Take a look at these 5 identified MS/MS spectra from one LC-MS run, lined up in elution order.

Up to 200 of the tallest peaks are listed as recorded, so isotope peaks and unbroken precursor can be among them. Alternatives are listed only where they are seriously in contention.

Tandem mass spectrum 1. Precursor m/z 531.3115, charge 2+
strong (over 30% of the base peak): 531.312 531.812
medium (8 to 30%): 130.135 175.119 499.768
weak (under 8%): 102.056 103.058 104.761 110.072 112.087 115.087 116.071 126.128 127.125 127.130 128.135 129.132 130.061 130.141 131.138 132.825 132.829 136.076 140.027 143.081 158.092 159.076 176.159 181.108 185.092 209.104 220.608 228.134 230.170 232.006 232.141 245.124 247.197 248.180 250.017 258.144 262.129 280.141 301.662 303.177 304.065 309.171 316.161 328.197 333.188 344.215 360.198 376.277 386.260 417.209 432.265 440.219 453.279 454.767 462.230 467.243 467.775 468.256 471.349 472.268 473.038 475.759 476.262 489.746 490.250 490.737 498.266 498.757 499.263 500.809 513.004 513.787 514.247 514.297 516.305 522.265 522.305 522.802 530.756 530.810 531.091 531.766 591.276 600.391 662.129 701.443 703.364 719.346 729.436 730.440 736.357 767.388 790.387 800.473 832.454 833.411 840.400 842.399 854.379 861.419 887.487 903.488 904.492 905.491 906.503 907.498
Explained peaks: 175.119 y1, 333.188 y3, 462.230 y4, 591.276 y5, 471.349 b2, 600.391 b3, 729.436 b4, 800.473 b5, 158.092 y1-NH3, 245.124 y2-NH3, 316.161 y3-NH3, 701.443 a4, 522.305 prec-H2O(2+), 531.312 prec(2+), 102.056 imm. E, 112.087 imm. R-NH3, 230.170 cleaved tag, 126.128 reporter, 127.125 reporter, 127.130 reporter, 128.135 reporter, 129.132 reporter, 130.135 reporter, 130.141 reporter, 131.138 reporter, 522.802 prec-H2O(2+) isotope, 531.812 prec(2+) isotope, 730.440 b4 isotope
Ranking: {"LK[TMT6plex]EEASR": "95%"}
Stretches of unproven order: L1-K2

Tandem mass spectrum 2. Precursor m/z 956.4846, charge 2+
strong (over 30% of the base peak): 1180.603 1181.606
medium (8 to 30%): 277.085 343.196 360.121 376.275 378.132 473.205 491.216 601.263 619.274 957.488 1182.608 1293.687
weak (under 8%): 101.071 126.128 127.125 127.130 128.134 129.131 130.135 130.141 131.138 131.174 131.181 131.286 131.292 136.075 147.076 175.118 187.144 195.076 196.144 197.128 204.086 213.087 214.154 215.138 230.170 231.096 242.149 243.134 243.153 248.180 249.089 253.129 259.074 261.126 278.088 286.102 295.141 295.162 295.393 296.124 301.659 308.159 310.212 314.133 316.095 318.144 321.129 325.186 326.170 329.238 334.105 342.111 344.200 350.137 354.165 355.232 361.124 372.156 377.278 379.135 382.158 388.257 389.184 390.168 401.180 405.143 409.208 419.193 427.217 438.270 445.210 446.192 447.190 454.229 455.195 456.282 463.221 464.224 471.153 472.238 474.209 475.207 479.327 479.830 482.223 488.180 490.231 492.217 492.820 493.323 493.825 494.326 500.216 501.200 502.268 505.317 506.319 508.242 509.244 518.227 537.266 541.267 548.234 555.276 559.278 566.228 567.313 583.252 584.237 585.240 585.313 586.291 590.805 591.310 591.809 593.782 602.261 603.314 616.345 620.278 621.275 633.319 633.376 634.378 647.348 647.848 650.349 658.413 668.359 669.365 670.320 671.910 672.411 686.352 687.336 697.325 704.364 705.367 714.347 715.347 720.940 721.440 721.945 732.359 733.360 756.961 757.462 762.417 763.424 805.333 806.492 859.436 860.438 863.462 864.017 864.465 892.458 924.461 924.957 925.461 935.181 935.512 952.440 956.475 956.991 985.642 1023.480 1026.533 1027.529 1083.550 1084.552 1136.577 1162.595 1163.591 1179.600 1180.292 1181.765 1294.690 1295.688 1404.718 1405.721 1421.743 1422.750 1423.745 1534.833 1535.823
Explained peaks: 376.275 y1, 505.317 y2, 633.376 y3, 762.417 y4, 863.462 y5, 1026.533 y6, 1083.550 y7, 1180.603 y8, 590.805 y8(2+), 1293.687 y9, 647.348 y9(2+), 1421.743 y10, 1534.833 y11, 277.085 b2, 378.132 b3, 491.216 b4, 619.274 b5, 732.359 b6, 616.345 y3-NH3, 1162.595 y8-H2O, 1404.718 y10-NH3, 213.087 b2-CH4SO, 259.074 b2-H2O, 314.133 b3-CH4SO, 360.121 b3-H2O, 427.217 b4-CH4SO, 473.205 b4-H2O, 555.276 b5-CH4SO, 601.263 b5-H2O, 668.359 b6-CH4SO, 714.347 b6-H2O, 249.089 a2, 350.137 a3, 463.221 a4, 704.364 a6, 956.475 prec(2+), 187.144 internal-TI-CO, 197.128 internal-TI-H2O, 214.154 internal-IQ-CO, 215.138 internal-TI, 231.096 internal-ET, 242.149 internal-IQ, 318.144 internal-PGY, 325.186 internal-TIQ-H2O, 343.196 internal-TIQ, 355.232 internal-IQI, 419.193 internal-PGYT, 456.282 internal-TIQI, 472.238 internal-ETIQ, 548.234 internal-PGYTE, 101.071 imm. Q, 136.075 imm. Y, 230.170 cleaved tag, 126.128 reporter, 127.125 reporter, 127.130 reporter, 128.134 reporter, 129.131 reporter, 130.135 reporter, 130.141 reporter, 131.138 reporter, 243.153 internal-IQ isotope, 278.088 b2 isotope, 344.200 internal-TIQ isotope, 361.124 b3-H2O isotope, 377.278 y1 isotope, 379.135 b3 isotope, 464.224 a4 isotope, 474.209 b4-H2O isotope, 492.217 b4 isotope, 506.319 y2 isotope, 591.310 y8(2+) isotope, 591.809 y8(2+) 2nd isotope, 620.278 b5 isotope, 634.378 y3 isotope, 647.848 y9(2+) isotope, 669.365 b6-CH4SO isotope, 705.367 a6 isotope, 715.347 b6-H2O isotope, 733.360 b6 isotope, 763.424 y4 isotope, 864.465 y5 isotope, 1027.529 y6 isotope, 1084.552 y7 isotope, 1163.591 y8-H2O isotope, 1181.606 y8 isotope, 1182.608 y8 2nd isotope, 1294.690 y9 isotope, 1295.688 y9 2nd isotope, 1405.721 y10-NH3 isotope, 1422.750 y10 isotope, 1423.745 y10 2nd isotope
Ranking: {"M[Oxidation]ETIQIPGYTEQEK[TMT6plex]": "99%"}
Stretches of unproven order: M1-E2

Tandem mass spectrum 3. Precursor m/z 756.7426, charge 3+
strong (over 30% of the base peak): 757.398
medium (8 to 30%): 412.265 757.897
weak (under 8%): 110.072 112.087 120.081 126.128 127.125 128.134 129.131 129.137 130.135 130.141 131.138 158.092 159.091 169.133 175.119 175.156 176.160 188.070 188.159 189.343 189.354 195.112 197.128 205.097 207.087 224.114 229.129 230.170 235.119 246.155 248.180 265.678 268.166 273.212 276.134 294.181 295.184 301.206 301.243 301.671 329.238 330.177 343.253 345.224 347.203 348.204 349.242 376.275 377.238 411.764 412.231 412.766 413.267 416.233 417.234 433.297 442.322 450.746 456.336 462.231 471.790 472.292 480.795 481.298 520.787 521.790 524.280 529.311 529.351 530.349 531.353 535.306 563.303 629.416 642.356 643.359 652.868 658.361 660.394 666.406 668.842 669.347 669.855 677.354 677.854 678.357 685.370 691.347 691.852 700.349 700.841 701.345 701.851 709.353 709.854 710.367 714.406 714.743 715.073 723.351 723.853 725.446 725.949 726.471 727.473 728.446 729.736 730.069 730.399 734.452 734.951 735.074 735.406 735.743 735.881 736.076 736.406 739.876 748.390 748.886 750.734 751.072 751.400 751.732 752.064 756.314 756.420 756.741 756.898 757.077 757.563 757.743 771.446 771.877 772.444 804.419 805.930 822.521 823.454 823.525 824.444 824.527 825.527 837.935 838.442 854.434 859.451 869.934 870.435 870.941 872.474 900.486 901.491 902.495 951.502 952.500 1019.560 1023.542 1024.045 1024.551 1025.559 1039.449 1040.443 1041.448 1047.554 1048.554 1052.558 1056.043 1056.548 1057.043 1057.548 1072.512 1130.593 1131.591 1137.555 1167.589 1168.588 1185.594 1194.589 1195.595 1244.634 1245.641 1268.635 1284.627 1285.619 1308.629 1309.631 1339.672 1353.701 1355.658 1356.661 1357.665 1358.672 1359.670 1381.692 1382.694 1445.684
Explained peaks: 376.275 y1, 433.297 y2, 530.349 y3, 265.678 y3(2+), 629.416 y4, 726.471 y5, 823.525 y6, 412.265 y6(2+), 480.795 y7(2+), 805.930 y12(2+), 301.206 b1, 416.233 b2, 658.361 b4, 771.446 b5, 900.486 b6, 1047.554 b7, 1194.589 b8, 1308.629 b9, 1445.684 b10, 723.351 b10(2+), 771.877 b11(2+), 869.934 b13(2+), 1130.593 b8-CH4SO, 1244.634 b9-CH4SO, 1381.692 b10-CH4SO, 273.212 a1, 1019.560 a7, 735.406 prec-CH4SO(3+), 750.734 prec-H2O(3+), 751.072 prec-NH3(3+), 756.741 prec(3+), 294.181 internal-PPV, 110.072 imm. H, 120.081 imm. F, 230.170 cleaved tag, 126.128 reporter, 127.125 reporter, 128.134 reporter, 129.131 reporter, 129.137 reporter, 130.135 reporter, 130.141 reporter, 131.138 reporter, 295.184 internal-PPV isotope, 412.766 y6(2+) isotope, 413.267 y6(2+) 2nd isotope, 417.234 b2 isotope, 481.298 y7(2+) isotope, 531.353 y3 isotope, 723.853 b10(2+) isotope, 727.473 y5 isotope, 735.743 prec-CH4SO(3+) isotope, 736.076 prec-CH4SO(3+) 2nd isotope, 736.406 prec-CH4SO(3+) 3rd isotope, 751.400 prec-NH3(3+) isotope, 751.732 prec-NH3(3+) 2nd isotope, 752.064 prec-NH3(3+) 3rd isotope, 757.077 prec(3+) isotope, 772.444 b5 isotope, 824.527 y6 isotope, 825.527 y6 2nd isotope, 870.435 b13(2+) isotope, 870.941 b13(2+) 2nd isotope, 901.491 b6 isotope, 902.495 b6 2nd isotope, 1048.554 b7 isotope, 1131.591 b8-CH4SO isotope, 1195.595 b8 isotope, 1245.641 b9-CH4SO isotope, 1309.631 b9 isotope, 1382.694 b10-CH4SO isotope
Ranking: {"[TMT6plex]-ADLEIEFM[Oxidation]NHPPVPGK[TMT6plex]": "99%"}
Stretches of unproven order: L3-E4

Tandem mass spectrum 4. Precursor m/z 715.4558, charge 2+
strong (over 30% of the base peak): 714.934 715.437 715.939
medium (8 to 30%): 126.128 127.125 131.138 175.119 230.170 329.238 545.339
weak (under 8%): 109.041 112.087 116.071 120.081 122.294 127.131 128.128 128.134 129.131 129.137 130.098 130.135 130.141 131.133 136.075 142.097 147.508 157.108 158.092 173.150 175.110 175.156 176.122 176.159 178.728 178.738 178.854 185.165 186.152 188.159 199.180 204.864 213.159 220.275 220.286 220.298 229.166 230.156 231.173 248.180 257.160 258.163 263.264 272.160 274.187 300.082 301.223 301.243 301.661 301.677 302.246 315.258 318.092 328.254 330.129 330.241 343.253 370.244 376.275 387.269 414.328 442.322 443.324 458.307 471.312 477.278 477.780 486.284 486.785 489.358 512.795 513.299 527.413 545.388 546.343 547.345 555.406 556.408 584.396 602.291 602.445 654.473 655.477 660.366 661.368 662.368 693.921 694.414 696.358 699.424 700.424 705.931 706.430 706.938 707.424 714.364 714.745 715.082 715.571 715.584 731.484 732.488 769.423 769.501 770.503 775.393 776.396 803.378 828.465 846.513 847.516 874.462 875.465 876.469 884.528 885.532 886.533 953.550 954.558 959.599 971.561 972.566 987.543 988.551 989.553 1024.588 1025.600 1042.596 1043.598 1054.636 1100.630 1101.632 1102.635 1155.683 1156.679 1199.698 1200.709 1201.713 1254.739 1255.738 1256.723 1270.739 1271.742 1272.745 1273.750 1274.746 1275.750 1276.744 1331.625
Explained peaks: 376.275 y1, 489.358 y2, 602.445 y3, 731.484 y4, 846.513 y5, 959.599 y6, 343.253 b1, 471.312 b2, 584.396 b3, 699.424 b4, 828.465 b5, 1054.636 b7, 315.258 a1, 230.170 cleaved tag, 126.128 reporter, 127.125 reporter, 127.131 reporter, 128.128 reporter, 128.134 reporter, 129.131 reporter, 129.137 reporter, 130.135 reporter, 130.141 reporter, 131.133 reporter, 131.138 reporter, 231.173 cleaved tag isotope, 700.424 b4 isotope, 732.488 y4 isotope, 847.516 y5 isotope
Ranking: {"[TMT6plex]-LQLN[Deamidated]ELIK[TMT6plex]": "90%"}
Stretches of unproven order: none

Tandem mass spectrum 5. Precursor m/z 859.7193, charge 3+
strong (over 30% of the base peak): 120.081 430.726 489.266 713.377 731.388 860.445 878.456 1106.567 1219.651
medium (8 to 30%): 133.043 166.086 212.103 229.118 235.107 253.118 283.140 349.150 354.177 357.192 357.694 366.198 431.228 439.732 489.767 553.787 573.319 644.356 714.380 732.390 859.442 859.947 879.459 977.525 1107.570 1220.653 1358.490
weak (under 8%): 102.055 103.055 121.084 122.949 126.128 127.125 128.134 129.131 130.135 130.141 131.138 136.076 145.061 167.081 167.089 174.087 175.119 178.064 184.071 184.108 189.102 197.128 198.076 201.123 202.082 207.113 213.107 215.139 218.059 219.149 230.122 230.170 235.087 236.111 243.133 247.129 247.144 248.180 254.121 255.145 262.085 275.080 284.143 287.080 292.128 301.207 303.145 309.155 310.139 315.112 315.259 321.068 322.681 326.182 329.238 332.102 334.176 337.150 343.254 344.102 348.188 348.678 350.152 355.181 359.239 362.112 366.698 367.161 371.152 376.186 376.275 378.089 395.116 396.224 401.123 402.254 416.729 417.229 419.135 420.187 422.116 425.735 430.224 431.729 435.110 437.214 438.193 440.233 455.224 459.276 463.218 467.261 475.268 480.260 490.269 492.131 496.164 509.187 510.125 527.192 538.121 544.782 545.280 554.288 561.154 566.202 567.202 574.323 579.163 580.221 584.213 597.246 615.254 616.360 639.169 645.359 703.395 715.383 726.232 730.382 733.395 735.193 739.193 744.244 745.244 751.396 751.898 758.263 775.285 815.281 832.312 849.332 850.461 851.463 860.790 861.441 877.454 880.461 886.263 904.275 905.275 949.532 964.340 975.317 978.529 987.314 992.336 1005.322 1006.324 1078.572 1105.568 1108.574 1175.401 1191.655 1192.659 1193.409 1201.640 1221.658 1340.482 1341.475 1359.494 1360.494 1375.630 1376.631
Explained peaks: 166.086 y1, 253.118 y2, 310.139 y3, 367.161 y4, 527.192 y5, 584.213 y6, 744.244 y7, 904.275 y8, 1005.322 y9, 1358.490 y13, 301.207 b1, 402.254 b2, 459.276 b3, 573.319 b4, 644.356 b5, 731.388 b6, 878.456 b7, 977.525 b8, 1106.567 b9, 1219.651 b10, 235.107 y2-H2O, 292.128 y3-H2O, 349.150 y4-H2O, 566.202 y6-H2O, 726.232 y7-H2O, 886.263 y8-H2O, 987.314 y9-H2O, 1340.482 y13-H2O, 1341.475 y13-NH3, 713.377 b6-H2O, 1201.640 b10-H2O, 616.360 a5, 703.395 a6, 850.461 a7, 949.532 a8, 1078.572 a9, 1191.655 a10, 145.061 internal-GS, 184.071 internal-GGS-H2O, 184.108 internal-PN-CO, 201.123 internal-VE-CO, 202.082 internal-GGS, 212.103 internal-PN, 215.139 internal-EL-CO, 218.059 internal-C[Carbamidomethyl]G, 219.149 internal-FV-CO, 229.118 internal-VE, 243.133 internal-EL, 247.144 internal-FV, 262.085 internal-TC[Carbamidomethyl], 275.080 internal-GC[Carbamidomethyl]G, 283.140 internal-PNA, 321.068 internal-C[Carbamidomethyl]C[Carbamidomethyl], 332.102 internal-GC[Carbamidomethyl]GG, 334.176 internal-SFV, 354.177 internal-PNAA, 362.112 internal-C[Carbamidomethyl]GGS, 376.186 internal-FVE, 378.089 internal-C[Carbamidomethyl]C[Carbamidomethyl]G, 396.224 internal-LPNA, 420.187 internal-NASF, 422.116 internal-TC[Carbamidomethyl]C[Carbamidomethyl], 435.110 internal-C[Carbamidomethyl]GC[Carbamidomethyl]G, 455.224 internal-PNAAT, 463.218 internal-SFVE, 538.121 internal-C[Carbamidomethyl]C[Carbamidomethyl]GC[Carbamidomethyl], 615.254 internal-PNAATC[Carbamidomethyl], 102.055 imm. E, 120.081 imm. F, 133.043 imm. C(cam), 230.170 cleaved tag, 126.128 reporter, 127.125 reporter, 128.134 reporter, 129.131 reporter, 130.135 reporter, 130.141 reporter, 131.138 reporter, 121.084 imm. F isotope, 167.089 y1 isotope, 213.107 internal-PN isotope, 230.122 internal-VE isotope, 236.111 y2-H2O isotope, 254.121 y2 isotope, 284.143 internal-PNA isotope, 350.152 y4-H2O isotope, 355.181 internal-PNAA isotope, 567.202 y6-H2O isotope, 574.323 b4 isotope, 645.359 b5 isotope, 714.380 b6-H2O isotope, 715.383 b6-H2O 2nd isotope, 732.390 b6 isotope, 733.395 b6 2nd isotope, 745.244 y7 isotope, 851.463 a7 isotope, 879.459 b7 isotope, 880.461 b7 2nd isotope, 905.275 y8 isotope, 978.529 b8 isotope, 1006.324 y9 isotope, 1107.570 b9 isotope, 1108.574 b9 2nd isotope, 1192.659 a10 isotope, 1220.653 b10 isotope, 1221.658 b10 2nd isotope, 1359.494 y13 isotope, 1360.494 y13 2nd isotope
Ranking: {"[TMT6plex]-ATGNASFVELPNAATC[Carbamidomethyl]C[Carbamidomethyl]GC[Carbamidomethyl]GGSF": "99%"}
Stretches of unproven order: P11-A14

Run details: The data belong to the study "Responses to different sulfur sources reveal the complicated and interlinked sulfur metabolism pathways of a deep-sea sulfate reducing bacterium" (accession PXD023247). Species: Oceanidesulfovibrio marinus. Sample details: run type: fraction series; strain: CS1; material: cells. Proteins were subjected to digestion with trypsin. Fragmentation by HCD; spectra measured on Q Exactive Plus.